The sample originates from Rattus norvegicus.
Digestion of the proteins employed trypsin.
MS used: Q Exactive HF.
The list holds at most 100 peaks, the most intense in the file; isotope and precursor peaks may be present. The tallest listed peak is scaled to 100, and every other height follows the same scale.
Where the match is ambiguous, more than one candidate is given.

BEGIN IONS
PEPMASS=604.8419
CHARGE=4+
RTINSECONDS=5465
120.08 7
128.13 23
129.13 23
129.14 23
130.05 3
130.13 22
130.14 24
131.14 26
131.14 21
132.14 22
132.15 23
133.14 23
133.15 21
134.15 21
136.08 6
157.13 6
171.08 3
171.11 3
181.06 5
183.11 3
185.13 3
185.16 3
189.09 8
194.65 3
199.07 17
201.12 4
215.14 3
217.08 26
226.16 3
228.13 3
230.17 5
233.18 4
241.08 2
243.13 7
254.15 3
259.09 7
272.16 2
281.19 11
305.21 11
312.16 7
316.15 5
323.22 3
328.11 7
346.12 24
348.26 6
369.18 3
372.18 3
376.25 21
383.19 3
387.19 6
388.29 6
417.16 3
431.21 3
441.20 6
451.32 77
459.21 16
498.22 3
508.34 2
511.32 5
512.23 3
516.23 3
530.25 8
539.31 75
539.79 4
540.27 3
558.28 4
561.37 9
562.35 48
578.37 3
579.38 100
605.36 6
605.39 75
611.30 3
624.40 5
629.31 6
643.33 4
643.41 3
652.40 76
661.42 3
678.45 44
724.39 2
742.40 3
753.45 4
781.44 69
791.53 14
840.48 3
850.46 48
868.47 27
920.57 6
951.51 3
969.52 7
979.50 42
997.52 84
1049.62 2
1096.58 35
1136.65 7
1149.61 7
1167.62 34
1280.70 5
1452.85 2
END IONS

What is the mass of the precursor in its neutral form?
Take the m/z, subtract 1.00728, multiply what remains by 4, and you get 2415.338 Da.

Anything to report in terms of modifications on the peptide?
Yes, a TMTpro tag on the N-terminus and a TMTpro tag on K16.

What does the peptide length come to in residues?
It contains 16 residues.

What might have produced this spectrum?
[TMTpro]-AYLESEVAISEELVQK[TMTpro]
Match confidence: 99%

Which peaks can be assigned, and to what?
451.32 y(1), 226.16 y(1)²⁺, 579.38 y(2), 678.45 y(3), 791.53 y(4), 920.57 y(5), 1049.62 y(6), 1136.65 y(7), 376.25 b(1), 539.31 b(2), 652.40 b(3), 781.44 b(4), 868.47 b(5), 997.52 b(6), 1096.58 b(7), 1167.62 b(8), 1280.70 b(9), 561.37 y(2)-H2O, 562.35 y(2)-NH3, 661.42 y(3)-NH3, 850.46 b(5)-H2O, 979.50 b(6)-H2O, 1149.61 b(8)-H2O, 348.26 a(1), 511.32 a(2), 624.40 a(3), 753.45 a(4), 840.48 a(5), 969.52 a(6), 157.13 int AI-CO, 171.11 int VA, 183.11 int IS-H2O, 185.13 int AI, 189.09 int ES-CO, 199.07 int ES-H2O, 201.12 int IS, 215.14 int LE-CO, 217.08 int ES, 228.13 int VQ, 241.08 int EE-H2O, 243.13 int LE, 254.15 int AIS-H2O, 259.09 int EE, 272.16 int AIS, 316.15 int SEV, 328.11 int ESE-H2O, 346.12 int ESE, 372.18 int EEL, 387.19 int SEVA, 459.21 int LESE, 136.08 Y immonium, 305.21 cleaved tag, 128.13 reporter, 129.13 reporter, 129.14 reporter, 130.13 reporter, 130.14 reporter, 131.14 reporter, 131.14 reporter, 132.14 reporter, 132.15 reporter, 133.14 reporter, 133.15 reporter, 134.15 reporter